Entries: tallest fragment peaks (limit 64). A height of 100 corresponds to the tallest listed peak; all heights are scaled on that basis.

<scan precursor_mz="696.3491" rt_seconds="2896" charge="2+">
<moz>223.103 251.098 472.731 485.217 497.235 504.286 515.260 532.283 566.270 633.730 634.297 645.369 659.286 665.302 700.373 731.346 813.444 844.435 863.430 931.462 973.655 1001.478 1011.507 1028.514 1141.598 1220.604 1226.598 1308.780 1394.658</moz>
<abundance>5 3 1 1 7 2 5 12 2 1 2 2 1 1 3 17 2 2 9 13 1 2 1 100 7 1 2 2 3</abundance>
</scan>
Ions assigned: 497.235 y(4), 634.297 y(5), 731.346 y(6), 844.435 y(7), 931.462 y(8), 1028.514 y(9), 1141.598 y(10), 251.098 b(2), 532.283 b(10) 2+, 1226.598 b(11), 223.103 a(2), 566.270 int(PHPAY)
Sequences that fit:
  SYLPSLPHPAYF (very high, 99%)
Theoretical neutral mass: 1390.6921 Da; Error: -6.1 ppm; Matched intensity: 81%; Backbone bonds with an ion: 9 of 11; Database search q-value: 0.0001; Source protein: Natural resistance-associated macrophage protein 1 (SLC11A1, P49279); Position in protein: 486-497; Organism: Homo sapiens; Stretches of unproven order: S1-Y2, P9-A10

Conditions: The sample comes from Homo sapiens. The study maps the HLA class I immunopeptidome of mesothelioma to find candidate vaccine antigens such as cancer-testis antigens, endogenous retrovirus peptides and modified peptides. This deposit holds four pleural effusion cell samples, one per patient with epithelioid mesothelioma, each analysed once; there is no control group. Sample conditions: material: pleural effusion cells; clinical group: epithelioid malignant pleural mesothelioma; extract: HLA class I peptides (W6/32 immunoprecipitation). The analysis was done without digesting the sample with a protease. MS used: Bruker Daltonics timsTOF series.